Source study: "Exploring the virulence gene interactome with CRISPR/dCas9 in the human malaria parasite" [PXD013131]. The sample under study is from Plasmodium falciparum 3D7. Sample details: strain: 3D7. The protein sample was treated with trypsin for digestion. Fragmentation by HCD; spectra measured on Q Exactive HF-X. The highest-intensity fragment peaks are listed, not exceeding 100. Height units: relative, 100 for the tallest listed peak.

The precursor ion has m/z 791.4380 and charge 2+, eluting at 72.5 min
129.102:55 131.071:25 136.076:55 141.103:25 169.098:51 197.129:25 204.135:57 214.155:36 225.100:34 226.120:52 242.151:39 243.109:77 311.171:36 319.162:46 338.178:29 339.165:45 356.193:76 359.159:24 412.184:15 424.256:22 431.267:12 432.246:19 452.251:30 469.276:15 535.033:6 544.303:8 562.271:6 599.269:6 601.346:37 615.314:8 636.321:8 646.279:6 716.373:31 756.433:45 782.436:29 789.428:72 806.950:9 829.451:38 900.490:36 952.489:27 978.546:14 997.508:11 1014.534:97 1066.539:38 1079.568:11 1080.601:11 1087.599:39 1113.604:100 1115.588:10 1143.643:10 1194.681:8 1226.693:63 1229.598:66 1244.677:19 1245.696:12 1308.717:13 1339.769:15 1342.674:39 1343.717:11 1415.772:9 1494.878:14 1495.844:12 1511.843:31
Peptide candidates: {"QNIIVNALDNIQAR": "99%"}
PTMs: none | Monoisotopic mass: 1580.8635 Da | Error: -1.3 ppm | Cleavages seen: 8 of 13 | From protein: E1 ubiquitin-activating enzyme (PF3D7_1225800, Q8I5F9) | Residues: 621-634 | Measured neutral mass: 1580.861 Da | Order taken from the database: Q1-N2, N10-R14
Ions assigned:
y10 1113.60
y9 1014.53
b2 243.11
b3 356.19
y11 1226.69
b3-17 339.17
y7 829.45
y5 601.35
y8 900.49
b2-18 225.10
y6 716.37
b4-17 452.25
p-18^2 782.44
b3-18 338.18
y12 1339.77
b4 469.28
y9-17 997.51